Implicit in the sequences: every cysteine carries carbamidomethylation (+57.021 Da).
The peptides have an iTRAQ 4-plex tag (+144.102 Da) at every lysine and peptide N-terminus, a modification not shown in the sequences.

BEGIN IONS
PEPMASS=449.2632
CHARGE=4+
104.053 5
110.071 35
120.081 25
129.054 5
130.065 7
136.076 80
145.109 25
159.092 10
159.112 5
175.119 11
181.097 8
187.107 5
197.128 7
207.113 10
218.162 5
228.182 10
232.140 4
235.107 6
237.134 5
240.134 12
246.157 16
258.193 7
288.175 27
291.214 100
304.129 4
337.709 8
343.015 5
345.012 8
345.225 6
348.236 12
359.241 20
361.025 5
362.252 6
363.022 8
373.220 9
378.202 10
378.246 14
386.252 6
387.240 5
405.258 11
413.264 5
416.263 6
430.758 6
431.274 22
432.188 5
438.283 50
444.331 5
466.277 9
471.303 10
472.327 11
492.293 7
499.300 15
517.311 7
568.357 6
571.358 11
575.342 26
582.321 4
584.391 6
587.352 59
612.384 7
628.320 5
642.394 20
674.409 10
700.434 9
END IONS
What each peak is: 291.21 [y1]; 438.28 [y2]; 575.34 [y3]; 288.18 [y3(2+)]; 674.41 [y4]; 337.71 [y4(2+)]; 387.24 [y5(2+)]; 430.76 [y6(2+)]; 466.28 [y7(2+)]; 246.16 [b1]; 359.24 [b2]; 472.33 [b3]; 587.35 [b4]; 700.43 [b5]; 218.16 [a1]; 444.33 [a3]; 159.11 [internal SV-CO]; 187.11 [internal SV]; 207.11 [internal YA-CO]; 235.11 [internal YA]; 237.13 [internal VH]; 110.07 [immonium H]; 120.08 [immonium F]; 136.08 [immonium Y]; 145.11 [intact tag]
Suggested sequence: TILDLYASVVHFK - 99%
Mods: only the fixed ones
Molecular formula: C80[13C]6H136N18[15N]2O21
Error: -5.2 ppm
Intensity explained: 63%
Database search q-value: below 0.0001
From protein: Probable isocitrate dehydrogenase [NAD] gamma 2, mitochondrial (Q8BPC6)
Location: 134-146
Taxon: Mus musculus
Precursor neutral mass: 1793.024 Da
Order not fixed by the main ion series: none

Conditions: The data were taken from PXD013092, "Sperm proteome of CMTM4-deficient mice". Species sampled: Mus musculus. Conditions of this sample: material: sperm; itraq mix: Cmtm4 knockout and wild type. Proteolytic enzyme: trypsin. Measured on Q Exactive.